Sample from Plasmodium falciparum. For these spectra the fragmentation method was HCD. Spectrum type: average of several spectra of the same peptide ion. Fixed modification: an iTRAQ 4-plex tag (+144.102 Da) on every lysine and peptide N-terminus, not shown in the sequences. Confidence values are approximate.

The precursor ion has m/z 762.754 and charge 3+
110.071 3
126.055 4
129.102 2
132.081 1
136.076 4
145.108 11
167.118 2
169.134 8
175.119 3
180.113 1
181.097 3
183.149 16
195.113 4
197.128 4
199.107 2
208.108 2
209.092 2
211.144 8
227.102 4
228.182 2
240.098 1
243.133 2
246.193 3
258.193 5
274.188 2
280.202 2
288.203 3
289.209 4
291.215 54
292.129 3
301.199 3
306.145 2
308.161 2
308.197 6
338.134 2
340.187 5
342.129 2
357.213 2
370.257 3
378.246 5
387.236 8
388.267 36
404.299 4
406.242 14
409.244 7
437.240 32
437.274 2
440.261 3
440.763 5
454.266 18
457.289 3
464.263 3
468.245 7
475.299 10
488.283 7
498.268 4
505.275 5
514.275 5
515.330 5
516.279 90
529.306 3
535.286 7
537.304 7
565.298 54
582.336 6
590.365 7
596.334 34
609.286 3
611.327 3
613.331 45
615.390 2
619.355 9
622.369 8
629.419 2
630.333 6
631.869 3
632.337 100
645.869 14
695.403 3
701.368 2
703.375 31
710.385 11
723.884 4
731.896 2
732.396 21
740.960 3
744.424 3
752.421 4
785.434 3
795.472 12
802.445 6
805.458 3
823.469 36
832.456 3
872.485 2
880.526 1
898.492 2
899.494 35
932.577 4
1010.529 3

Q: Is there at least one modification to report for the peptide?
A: No.

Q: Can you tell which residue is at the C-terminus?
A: It is lysine (K).

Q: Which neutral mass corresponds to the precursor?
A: 2285.240 Da [(m/z − 1.00728) × 3].

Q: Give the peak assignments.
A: 291.215 (y1); 406.242 (y2); 535.286 (y3); 632.337 (y4); 703.375 (y5); 802.445 (y6); 899.494 (y7); 732.396 (y12²⁺); 258.193 (b1); 387.236 (b2); 516.279 (b3); 613.331 (b4); 710.385 (b5); 823.469 (b6); 274.188 (y1-NH3); 195.113 (y2-NH3²⁺); 308.161 (y4-NH3²⁺); 1010.529 (y8-NH3); 505.275 (y8-H2O²⁺); 723.884 (y12-NH3²⁺); 498.268 (b3-H2O); 805.458 (b6-H2O); 488.283 (a3); 795.472 (a6); 169.134 (internal-PV-CO); 183.149 (internal-PI-CO); 197.128 (internal-PV); 199.107 (internal-EP-CO); 209.092 (internal-EP-H2O); 211.144 (internal-PI); 227.102 (internal-EP); 243.133 (internal-LE); 308.197 (internal-PPI); 340.187 (internal-PLE); 342.129 (internal-PED); 437.240 (internal-EPPI); 468.245 (internal-PLEQ); 565.298 (internal-PPLEQ); 609.286 (internal-PVAPED); 615.390 (internal-PPIPPL); 145.108 (cleaved tag)

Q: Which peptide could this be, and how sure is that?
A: IEEPPIPPLEQPVAPEDK
Confidence: 0.99

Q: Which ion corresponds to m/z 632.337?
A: The ion at m/z 632.337 is y4, corresponding to the last 4 residues (PEDK), charge 1+.